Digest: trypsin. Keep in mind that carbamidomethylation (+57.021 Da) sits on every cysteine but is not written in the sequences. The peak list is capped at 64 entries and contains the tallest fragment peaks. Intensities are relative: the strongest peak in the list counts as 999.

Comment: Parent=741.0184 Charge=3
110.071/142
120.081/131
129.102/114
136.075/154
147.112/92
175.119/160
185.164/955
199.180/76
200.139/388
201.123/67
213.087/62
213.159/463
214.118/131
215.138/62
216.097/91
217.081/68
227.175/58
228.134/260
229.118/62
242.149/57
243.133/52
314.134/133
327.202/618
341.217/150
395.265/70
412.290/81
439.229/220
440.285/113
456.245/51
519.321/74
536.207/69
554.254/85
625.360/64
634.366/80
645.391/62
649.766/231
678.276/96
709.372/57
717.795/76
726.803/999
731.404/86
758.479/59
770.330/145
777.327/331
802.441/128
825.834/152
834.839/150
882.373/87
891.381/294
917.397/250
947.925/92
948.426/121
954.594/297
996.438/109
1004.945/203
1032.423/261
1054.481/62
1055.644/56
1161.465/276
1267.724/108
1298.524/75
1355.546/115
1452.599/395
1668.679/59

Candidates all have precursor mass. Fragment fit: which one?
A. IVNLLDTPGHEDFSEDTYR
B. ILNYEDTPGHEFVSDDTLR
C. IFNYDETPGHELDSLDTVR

(A)

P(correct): 0.98
Matched peaks: 110.071 immonium H; 120.081 immonium F; 136.075 immonium Y; 175.119 y1; 185.164 a2; 199.180 internal LL-CO; 200.139 internal NL-CO; 201.123 internal LD-CO; 213.159 b2; 214.118 internal VN; 217.081 internal DT; 227.175 internal LL; 228.134 internal NL; 229.118 internal LD; 314.134 internal DTP; 327.202 b3; 341.217 internal NLL; 412.290 a4; 439.229 y3; 440.285 b4; 456.245 internal NLLD; 536.207 internal PGHED; 554.254 y4; 649.766 y10^2; 678.276 y11^2; 717.795 y12-H2O^2; 726.803 y12^2; 770.330 y6; 777.327 y13^2; 825.834 y14-H2O^2; 834.839 y14^2; 882.373 y15-H2O^2; 891.381 y15^2; 917.397 y7; 947.925 y16^2; 948.426 y16^2 13C; 996.438 y17-NH3^2; 1004.945 y17^2; 1032.423 y8; 1054.481 y18^2; 1161.465 y9; 1298.524 y10; 1355.546 y11; 1452.599 y12; 1668.679 y14